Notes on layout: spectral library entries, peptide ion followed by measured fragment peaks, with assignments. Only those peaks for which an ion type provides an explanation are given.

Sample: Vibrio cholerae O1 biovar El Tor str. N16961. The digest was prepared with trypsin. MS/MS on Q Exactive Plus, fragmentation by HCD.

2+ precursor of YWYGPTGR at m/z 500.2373
136.075 54 imm. Y
159.091 10 imm. W
175.118 13 y(1)
322.153 37 a(2)
350.148 20 b(2)
430.240 9 y(4)
487.260 44 y(5)
650.323 100 y(6)
836.403 11 y(7)
Confidence in the match: 0.99

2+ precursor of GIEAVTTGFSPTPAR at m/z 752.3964
120.081 32 imm. F
143.118 33 a(2)
171.112 38 b(2)
175.118 19 y(1)
201.086 14 int(EA)
300.154 28 b(3)
343.204 9 y(3)
371.191 30 b(4)
541.310 19 y(5)
628.341 29 y(6)
743.391 16 precursor-H2O^2
775.409 20 y(7)
832.429 50 y(8)
933.478 47 y(9)
1034.524 100 y(10)
1133.593 26 y(11)
1204.626 16 y(12)
Confidence in the match: 0.99